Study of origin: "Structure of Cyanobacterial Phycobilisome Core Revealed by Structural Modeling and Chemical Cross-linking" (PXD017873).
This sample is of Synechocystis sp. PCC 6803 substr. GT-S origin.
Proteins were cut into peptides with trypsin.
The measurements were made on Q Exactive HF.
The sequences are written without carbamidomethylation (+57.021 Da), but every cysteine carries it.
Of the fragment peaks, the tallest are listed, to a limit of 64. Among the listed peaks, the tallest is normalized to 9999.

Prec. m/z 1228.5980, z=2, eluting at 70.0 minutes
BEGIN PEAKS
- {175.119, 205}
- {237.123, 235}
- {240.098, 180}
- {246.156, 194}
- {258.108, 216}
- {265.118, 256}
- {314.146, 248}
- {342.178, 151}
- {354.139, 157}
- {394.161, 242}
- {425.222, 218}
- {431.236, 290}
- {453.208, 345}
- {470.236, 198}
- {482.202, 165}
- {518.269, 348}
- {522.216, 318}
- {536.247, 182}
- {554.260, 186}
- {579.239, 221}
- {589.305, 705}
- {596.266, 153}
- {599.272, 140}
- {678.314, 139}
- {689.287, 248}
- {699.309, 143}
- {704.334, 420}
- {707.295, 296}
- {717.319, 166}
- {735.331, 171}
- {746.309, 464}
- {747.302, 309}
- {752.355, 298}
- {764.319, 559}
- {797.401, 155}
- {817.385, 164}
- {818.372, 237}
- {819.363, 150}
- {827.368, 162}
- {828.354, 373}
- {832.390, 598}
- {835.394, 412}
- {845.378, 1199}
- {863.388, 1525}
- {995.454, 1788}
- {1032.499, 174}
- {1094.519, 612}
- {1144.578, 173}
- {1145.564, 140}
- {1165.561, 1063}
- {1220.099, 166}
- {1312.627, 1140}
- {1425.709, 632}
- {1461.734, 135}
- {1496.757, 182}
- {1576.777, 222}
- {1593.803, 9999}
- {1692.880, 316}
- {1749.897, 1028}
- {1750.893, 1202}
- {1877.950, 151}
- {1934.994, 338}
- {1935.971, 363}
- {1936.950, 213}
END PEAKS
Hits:
* TYEQGQGVPALFAVYQDASGQAR (prob. 99%)
Modifications: none | Molecular formula: C108H162N30O36 | Calculated mass: 2455.1768 Da | Precursor error: +1.9 ppm | Bonds covered: 20 of 22 | Protein match: Ketol-acid reductoisomerase (NADP(+)) (ilvC, P29107) | Stretches of unproven order: T1-Y2, G20-Q21
Peak identities:
175.119,y(1)
246.156,y(2)
431.236,y(4)
518.269,y(5)
589.305,y(6)
704.334,y(7)
832.390,y(8)
995.454,y(9)
1094.519,y(10)
1165.561,y(11)
1312.627,y(12)
1425.709,y(13)
1496.757,y(14)
1593.803,y(15)
797.401,y(15)^2
1692.880,y(16)
1749.897,y(17)
1877.950,y(18)
265.118,b(2)
394.161,b(3)
522.216,b(4)
579.239,b(5)
707.295,b(6)
764.319,b(7)
863.388,b(8)
1461.734,b(14)
1576.777,y(15)-NH3
689.287,b(6)-H2O
746.309,b(7)-H2O
747.302,b(7)-NH3
845.378,b(8)-H2O
237.123,a(2)
835.394,a(8)
240.098,internal EQ-H2O
258.108,internal EQ
314.146,internal QGQ
342.178,internal GQGV
1750.893,y(17) 13C